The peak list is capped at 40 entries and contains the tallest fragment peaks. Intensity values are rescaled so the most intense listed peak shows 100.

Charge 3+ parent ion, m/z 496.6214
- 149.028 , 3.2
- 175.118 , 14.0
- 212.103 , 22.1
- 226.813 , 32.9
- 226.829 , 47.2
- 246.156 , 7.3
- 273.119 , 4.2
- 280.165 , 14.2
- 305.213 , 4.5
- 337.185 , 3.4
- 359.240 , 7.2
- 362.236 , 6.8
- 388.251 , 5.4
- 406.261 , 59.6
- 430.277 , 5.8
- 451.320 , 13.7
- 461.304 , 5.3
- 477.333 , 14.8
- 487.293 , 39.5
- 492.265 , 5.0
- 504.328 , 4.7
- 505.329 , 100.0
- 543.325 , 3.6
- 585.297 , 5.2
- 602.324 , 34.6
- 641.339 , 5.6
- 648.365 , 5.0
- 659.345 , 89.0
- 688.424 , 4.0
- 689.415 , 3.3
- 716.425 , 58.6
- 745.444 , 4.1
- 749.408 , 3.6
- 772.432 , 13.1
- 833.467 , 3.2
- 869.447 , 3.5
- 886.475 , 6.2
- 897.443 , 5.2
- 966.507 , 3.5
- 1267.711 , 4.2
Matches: {"(tmtpro)-TVPNLGN(deam)GALAR": "almost certain"}
Formula: C58[13C]7H111N17[15N]2O20; Theoretical neutral mass: 1486.8428 Da; Error: -0.3 ppm; Backbone bonds with an ion: 11 of 11; Protein match: HTH cro/C1-type domain-containing protein (Bd1749, Q6MM90); Organism: Bdellovibrio bacteriovorus; Measured neutral mass: 1486.842 Da; Stretches of unproven order: none
Ion assignments: y1 (175.118); y2 (246.156); y3 (359.240); y4 (430.277); y5 (487.293); y6 (602.324); y7 (659.345); y8 (772.432); y9 (886.475); y10++ (492.265); b1 (406.261); b2 (505.329); b4 (716.425); y6-NH3 (585.297); y9-NH3 (869.447); y10-NH3 (966.507); a2 (477.333); int(PN) (212.103); cleaved tag (305.213)

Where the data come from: For digestion, trypsin was used. Which instrument? Orbitrap Fusion Lumos.